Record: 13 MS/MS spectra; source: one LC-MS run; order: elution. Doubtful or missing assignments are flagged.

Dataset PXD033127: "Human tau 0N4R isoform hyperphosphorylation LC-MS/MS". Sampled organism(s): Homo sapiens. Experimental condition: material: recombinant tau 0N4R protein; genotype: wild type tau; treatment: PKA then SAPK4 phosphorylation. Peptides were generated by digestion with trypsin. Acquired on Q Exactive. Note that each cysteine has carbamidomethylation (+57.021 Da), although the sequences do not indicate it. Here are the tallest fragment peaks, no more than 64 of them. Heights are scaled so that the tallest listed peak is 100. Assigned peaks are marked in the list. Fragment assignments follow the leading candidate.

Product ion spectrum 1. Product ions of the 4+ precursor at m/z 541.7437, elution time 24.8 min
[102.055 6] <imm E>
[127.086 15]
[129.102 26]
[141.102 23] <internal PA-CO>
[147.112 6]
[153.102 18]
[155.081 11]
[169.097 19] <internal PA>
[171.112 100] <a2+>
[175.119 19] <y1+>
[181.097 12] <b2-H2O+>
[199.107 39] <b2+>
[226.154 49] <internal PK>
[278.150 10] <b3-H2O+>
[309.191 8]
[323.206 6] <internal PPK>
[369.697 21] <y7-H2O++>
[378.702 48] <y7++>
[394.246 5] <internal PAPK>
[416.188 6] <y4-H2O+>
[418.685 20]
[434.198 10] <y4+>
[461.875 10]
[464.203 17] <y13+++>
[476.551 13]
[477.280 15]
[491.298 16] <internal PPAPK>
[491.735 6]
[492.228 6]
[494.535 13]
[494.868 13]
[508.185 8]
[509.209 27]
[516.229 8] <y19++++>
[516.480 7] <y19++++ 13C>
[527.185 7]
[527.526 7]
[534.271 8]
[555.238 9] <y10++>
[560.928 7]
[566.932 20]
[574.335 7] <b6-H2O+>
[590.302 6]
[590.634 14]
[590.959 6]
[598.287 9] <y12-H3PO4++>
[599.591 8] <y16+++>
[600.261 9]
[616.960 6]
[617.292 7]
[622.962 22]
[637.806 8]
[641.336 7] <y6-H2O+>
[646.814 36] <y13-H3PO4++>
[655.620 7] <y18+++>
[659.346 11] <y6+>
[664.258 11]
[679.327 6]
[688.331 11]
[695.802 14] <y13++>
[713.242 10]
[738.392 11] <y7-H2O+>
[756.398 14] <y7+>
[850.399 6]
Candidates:
1. TPPAPKT(ph)PPSS(ph)GEPPKSGDR with an M+1 precursor: 45%
2. TPPAPKT(ph)PPS(ph)SGEPPKSGDR with an M+1 precursor: 20%
3. T(ph)PPAPKTPPSS(ph)GEPPKSGDR with an M+1 precursor: 15%
4. T(ph)PPAPKTPPS(ph)SGEPPKSGDR with an M+1 precursor: 5%
Same sequence; the site is what is uncertain.

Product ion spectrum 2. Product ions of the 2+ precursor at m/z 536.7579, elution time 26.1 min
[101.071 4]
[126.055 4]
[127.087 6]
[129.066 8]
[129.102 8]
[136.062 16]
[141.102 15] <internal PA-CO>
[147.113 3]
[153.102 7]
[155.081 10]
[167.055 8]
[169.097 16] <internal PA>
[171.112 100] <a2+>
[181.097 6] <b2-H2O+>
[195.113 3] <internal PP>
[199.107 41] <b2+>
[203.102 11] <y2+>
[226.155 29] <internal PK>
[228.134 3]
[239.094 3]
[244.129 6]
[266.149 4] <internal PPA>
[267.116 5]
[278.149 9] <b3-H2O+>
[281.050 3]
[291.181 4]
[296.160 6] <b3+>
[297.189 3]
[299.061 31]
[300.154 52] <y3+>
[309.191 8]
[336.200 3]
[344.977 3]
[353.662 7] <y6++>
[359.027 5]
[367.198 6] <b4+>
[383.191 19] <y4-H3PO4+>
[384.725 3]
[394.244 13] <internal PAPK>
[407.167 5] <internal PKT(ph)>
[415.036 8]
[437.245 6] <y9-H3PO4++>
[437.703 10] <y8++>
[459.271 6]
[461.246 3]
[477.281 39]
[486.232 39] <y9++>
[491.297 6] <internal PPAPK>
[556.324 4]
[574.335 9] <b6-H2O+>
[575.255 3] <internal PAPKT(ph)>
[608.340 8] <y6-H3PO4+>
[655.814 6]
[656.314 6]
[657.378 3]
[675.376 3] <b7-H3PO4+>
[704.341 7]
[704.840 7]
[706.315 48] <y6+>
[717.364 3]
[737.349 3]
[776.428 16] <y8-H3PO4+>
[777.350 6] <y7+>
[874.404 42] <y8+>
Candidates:
1. TPPAPKT(ph)PPS: 98%

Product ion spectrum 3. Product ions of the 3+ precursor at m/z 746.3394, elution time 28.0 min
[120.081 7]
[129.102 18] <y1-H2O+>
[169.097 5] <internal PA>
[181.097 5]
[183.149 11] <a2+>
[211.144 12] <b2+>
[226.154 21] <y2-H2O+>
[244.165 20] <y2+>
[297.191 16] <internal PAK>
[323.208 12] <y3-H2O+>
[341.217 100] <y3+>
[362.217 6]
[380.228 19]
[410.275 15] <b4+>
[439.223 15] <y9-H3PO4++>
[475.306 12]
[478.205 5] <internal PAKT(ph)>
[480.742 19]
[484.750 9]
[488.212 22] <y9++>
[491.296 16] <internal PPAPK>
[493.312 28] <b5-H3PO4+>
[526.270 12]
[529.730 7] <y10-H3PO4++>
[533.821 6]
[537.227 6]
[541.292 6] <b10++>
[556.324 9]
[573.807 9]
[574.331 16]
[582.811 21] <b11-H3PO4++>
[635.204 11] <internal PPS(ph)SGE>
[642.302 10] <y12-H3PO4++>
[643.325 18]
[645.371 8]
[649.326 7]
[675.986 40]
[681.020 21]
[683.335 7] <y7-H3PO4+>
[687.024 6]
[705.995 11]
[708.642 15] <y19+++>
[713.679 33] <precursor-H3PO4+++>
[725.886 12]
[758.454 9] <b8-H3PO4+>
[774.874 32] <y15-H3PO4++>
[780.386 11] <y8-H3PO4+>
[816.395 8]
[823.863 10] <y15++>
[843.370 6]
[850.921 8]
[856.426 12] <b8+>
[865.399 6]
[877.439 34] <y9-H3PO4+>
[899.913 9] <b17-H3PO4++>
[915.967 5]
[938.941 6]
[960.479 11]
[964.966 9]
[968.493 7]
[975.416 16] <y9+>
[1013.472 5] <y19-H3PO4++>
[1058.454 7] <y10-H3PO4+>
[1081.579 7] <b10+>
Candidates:
1. IPAKT(ph)PPAPKT(ph)PPS(ph)SGEPPK: 60%
2. IPAKT(ph)PPAPKT(ph)PPSS(ph)GEPPK: 40%
Same sequence; the site is what is uncertain.

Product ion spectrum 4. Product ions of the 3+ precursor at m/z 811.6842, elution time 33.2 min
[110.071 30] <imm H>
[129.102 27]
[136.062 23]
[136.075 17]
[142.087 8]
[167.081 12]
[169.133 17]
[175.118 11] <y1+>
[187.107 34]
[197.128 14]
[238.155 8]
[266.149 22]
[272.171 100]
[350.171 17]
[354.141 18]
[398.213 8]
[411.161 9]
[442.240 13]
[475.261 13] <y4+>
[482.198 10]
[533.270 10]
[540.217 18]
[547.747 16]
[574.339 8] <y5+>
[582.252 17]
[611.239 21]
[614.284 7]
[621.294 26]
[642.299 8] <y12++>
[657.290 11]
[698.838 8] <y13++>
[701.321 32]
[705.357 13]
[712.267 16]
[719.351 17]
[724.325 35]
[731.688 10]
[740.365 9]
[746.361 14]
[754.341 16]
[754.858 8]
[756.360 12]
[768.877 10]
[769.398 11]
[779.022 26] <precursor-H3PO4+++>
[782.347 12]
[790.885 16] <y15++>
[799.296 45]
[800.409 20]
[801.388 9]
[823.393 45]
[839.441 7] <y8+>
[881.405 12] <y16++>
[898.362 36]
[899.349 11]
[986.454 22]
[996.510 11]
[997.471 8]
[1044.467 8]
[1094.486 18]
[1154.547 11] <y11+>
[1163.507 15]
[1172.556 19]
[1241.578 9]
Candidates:
1. EEAGIGDT(ph)PSLEDEAAGHVTQAR: 75%

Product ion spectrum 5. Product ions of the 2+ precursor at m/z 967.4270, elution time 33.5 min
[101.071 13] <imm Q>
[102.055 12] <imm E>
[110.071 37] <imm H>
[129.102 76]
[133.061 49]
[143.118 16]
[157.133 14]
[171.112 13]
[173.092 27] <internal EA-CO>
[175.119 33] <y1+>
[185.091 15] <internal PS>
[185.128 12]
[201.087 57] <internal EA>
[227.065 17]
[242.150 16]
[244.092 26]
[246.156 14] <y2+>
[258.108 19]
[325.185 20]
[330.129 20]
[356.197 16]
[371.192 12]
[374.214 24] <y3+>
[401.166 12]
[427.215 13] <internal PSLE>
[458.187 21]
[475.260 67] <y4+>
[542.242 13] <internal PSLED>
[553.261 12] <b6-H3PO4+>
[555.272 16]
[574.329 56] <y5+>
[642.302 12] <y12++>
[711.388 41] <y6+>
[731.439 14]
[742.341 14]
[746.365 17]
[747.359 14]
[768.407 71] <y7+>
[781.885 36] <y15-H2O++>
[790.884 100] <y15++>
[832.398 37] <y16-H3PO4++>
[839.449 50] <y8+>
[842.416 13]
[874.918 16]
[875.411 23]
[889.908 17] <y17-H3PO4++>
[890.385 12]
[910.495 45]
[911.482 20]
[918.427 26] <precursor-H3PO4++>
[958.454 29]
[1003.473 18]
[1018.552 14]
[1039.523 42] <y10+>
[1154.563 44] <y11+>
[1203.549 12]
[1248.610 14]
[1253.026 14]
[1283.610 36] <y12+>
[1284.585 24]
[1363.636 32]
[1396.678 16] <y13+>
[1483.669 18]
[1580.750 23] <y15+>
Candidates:
1. GDT(ph)PSLEDEAAGHVTQAR: 90%

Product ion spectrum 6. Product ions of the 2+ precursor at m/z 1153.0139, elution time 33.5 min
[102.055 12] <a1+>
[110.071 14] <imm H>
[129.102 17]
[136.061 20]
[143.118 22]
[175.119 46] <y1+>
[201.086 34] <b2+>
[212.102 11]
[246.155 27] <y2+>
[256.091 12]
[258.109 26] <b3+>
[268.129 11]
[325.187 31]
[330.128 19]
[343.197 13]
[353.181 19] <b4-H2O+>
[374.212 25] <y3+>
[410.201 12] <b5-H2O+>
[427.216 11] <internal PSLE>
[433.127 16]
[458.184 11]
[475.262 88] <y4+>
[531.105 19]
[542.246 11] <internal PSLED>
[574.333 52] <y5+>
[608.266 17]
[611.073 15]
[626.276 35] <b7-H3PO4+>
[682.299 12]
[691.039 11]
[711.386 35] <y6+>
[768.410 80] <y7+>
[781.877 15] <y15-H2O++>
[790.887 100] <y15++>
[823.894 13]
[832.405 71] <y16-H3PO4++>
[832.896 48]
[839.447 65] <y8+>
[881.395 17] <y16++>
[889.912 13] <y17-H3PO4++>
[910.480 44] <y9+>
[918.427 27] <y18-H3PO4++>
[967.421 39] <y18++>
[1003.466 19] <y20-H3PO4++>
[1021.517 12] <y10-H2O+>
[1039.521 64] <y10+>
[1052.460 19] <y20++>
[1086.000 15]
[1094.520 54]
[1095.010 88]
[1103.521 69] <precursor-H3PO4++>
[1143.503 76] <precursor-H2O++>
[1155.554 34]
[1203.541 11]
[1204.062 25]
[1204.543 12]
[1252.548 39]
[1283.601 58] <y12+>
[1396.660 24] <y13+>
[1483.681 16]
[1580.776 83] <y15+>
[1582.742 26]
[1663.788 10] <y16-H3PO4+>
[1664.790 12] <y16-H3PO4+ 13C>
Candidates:
1. EAGIGDT(ph)PSLEDEAAGHVTQAR with an M+1 precursor: 99%

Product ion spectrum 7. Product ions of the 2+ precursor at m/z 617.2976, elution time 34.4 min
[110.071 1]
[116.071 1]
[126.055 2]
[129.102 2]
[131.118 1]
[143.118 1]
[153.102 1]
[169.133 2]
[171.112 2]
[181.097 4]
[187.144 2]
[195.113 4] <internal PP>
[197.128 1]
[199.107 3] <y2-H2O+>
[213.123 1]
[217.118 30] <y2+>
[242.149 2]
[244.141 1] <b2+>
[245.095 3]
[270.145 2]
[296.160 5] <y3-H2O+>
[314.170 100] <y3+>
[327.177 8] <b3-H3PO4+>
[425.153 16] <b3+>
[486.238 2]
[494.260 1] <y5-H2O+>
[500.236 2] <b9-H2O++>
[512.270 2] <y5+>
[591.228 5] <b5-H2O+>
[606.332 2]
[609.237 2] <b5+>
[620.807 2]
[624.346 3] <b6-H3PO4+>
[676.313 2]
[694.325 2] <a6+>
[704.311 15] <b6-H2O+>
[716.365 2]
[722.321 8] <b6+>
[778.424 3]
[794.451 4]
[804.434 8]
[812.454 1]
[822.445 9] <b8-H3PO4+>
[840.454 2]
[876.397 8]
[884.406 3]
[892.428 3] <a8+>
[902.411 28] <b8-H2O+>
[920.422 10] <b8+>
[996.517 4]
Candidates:
1. SRT(ph)PSLPTPPT: 98%

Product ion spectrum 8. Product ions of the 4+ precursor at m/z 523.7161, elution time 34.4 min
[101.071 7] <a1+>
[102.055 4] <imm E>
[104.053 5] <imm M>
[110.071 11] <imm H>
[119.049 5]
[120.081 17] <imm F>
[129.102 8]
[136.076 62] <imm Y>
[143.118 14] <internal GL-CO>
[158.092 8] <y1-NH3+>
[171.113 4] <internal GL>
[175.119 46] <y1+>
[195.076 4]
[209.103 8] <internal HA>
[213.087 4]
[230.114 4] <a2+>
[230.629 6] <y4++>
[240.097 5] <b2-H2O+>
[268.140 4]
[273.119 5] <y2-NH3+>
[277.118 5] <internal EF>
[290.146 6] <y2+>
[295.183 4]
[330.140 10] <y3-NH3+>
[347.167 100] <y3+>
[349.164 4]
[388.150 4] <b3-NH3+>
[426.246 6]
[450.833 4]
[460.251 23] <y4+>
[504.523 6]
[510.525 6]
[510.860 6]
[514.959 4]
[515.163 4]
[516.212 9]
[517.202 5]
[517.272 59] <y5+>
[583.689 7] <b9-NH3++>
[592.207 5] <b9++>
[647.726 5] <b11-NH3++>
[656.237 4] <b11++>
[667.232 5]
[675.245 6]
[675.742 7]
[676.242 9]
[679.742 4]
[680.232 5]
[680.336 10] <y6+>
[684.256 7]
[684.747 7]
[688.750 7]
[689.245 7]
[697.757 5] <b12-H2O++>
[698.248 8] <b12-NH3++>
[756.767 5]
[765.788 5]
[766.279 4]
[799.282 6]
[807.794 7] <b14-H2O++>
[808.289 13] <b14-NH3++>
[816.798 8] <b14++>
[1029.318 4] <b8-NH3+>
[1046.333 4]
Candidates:
1. QEFEVMEDHAGTYGLGDR, carrying a calcium ion in place of two protons (+37.947 Da) at an undetermined site: 90%

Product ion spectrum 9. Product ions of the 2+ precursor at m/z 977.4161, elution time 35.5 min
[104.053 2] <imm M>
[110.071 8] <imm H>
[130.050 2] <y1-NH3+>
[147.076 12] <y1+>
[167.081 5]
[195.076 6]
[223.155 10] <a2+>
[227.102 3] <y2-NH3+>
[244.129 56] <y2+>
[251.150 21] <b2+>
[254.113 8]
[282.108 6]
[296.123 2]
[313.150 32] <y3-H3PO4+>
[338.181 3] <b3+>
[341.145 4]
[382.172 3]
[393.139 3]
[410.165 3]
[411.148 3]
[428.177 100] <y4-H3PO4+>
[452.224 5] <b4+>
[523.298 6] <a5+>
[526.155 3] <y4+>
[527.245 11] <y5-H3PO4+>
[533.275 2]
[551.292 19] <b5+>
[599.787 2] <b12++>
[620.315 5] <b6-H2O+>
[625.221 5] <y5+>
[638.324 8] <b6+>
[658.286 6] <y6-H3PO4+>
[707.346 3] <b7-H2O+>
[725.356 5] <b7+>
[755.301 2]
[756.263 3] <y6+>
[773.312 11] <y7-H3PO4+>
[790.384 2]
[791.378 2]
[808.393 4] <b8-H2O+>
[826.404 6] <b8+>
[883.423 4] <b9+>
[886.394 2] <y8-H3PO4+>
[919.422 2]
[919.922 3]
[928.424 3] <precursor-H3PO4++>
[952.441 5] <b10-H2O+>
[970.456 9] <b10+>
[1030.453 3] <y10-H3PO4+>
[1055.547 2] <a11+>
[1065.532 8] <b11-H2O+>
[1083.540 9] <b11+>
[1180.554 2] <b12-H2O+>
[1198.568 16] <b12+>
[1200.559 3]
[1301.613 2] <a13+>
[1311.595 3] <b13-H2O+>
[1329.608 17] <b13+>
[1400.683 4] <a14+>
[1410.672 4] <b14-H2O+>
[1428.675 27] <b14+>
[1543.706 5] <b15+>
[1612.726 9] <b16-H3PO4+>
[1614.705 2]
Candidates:
1. HLSNVSSTGSIDMVDS(ph)PQ: 99%

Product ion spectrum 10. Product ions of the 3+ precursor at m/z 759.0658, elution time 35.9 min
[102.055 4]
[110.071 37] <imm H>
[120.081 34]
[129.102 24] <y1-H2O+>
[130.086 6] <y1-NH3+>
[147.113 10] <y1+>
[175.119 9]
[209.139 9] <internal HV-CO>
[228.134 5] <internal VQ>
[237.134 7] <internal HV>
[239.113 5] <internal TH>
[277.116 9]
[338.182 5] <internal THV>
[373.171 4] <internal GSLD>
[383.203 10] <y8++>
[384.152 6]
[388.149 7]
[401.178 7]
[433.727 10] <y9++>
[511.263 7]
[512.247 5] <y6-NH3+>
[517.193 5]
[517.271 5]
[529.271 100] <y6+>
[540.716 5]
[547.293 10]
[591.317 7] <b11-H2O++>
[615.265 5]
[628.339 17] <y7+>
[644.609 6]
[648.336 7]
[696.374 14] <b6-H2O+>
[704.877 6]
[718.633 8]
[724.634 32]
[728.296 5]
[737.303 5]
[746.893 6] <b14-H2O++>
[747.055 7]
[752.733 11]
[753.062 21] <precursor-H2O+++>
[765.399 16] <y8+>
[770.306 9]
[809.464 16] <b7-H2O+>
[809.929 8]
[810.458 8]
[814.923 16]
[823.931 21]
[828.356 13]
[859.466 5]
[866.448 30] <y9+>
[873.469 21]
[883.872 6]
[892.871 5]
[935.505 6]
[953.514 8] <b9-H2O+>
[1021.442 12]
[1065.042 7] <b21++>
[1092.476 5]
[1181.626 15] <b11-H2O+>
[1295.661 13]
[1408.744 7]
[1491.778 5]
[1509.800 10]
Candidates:
1. DRVQSKIGSLDN(-nh3)ITHVPGGGNK: 30%

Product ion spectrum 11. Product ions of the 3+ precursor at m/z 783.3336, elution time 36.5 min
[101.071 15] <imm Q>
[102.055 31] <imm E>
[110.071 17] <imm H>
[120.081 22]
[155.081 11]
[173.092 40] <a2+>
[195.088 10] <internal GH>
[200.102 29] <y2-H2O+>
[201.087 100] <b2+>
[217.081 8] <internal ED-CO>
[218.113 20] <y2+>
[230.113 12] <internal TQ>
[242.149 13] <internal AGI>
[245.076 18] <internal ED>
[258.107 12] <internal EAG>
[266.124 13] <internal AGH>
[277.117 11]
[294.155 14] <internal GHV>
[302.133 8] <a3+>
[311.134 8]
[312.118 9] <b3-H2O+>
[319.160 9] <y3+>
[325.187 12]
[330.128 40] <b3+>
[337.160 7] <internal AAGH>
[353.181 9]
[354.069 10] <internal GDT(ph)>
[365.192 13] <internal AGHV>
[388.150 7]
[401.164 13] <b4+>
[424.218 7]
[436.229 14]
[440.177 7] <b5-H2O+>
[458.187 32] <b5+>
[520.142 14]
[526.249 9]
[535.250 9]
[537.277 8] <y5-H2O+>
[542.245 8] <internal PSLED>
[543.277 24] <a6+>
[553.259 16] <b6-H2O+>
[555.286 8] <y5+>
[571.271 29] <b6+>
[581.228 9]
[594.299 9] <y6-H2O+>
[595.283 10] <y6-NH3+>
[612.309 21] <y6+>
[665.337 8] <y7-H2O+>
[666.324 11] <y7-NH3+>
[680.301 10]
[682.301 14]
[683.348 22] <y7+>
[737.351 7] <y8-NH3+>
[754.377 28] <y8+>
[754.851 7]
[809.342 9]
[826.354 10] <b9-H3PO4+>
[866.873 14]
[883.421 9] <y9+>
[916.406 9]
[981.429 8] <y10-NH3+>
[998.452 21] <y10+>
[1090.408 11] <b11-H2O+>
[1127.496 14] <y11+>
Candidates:
1. AEEAGIGDT(ph)PSLEDEAAGHVTQA: 95%
2. AEEAGIGDTPS(ph)LEDEAAGHVTQA: 5%
Same sequence; the site is what is uncertain.

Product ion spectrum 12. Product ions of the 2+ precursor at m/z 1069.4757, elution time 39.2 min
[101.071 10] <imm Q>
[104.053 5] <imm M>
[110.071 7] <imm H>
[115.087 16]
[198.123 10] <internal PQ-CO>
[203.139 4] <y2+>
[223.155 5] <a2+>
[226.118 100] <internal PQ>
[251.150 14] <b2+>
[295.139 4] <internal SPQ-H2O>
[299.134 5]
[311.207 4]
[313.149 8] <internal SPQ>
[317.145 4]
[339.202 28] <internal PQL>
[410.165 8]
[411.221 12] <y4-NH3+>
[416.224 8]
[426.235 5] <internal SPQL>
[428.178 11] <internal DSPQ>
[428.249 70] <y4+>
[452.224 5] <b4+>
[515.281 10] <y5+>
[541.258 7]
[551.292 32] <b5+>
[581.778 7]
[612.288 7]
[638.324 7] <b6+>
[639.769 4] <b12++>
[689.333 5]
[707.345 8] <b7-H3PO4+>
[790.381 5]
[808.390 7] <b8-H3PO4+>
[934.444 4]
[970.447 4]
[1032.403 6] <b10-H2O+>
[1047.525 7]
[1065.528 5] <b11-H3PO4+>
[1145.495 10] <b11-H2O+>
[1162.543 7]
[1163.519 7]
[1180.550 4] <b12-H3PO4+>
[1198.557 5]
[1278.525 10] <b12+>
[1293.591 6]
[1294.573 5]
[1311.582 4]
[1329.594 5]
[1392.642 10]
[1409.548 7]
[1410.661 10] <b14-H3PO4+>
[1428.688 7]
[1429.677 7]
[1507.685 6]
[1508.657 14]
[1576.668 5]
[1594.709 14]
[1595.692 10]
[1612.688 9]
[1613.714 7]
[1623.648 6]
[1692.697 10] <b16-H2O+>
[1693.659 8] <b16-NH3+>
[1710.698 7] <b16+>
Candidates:
1. HLSNVSS(ph)TGSIDMVDSPQLA: 55%
2. HLSNVSST(ph)GSIDMVDSPQLA: 40%
Same sequence; the site is what is uncertain.

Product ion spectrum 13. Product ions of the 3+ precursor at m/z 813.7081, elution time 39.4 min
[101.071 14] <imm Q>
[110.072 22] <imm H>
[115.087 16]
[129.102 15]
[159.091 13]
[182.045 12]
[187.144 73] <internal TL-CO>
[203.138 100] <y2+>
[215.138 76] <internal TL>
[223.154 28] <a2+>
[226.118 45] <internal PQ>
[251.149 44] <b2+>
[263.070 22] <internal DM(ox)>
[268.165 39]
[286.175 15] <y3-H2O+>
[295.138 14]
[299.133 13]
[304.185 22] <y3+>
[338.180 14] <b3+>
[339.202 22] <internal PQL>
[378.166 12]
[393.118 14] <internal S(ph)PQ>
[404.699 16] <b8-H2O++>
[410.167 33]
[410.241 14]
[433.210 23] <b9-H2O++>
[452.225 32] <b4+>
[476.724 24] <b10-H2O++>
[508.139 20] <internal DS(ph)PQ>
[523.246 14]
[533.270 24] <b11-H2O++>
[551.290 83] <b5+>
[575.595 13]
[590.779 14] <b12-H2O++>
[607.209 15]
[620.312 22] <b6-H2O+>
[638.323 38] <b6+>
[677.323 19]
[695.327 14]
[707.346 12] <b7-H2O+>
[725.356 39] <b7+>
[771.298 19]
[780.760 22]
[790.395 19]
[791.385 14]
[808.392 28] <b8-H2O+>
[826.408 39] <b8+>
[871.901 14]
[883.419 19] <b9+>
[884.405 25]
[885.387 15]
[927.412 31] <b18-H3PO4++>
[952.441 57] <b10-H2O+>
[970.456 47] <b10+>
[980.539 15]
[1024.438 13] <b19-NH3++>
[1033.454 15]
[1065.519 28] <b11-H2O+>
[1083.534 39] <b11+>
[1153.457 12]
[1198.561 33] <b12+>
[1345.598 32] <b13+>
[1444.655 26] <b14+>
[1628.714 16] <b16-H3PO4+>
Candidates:
1. HLSNVSSTGSIDM(ox)VDS(ph)PQLATLA: 98%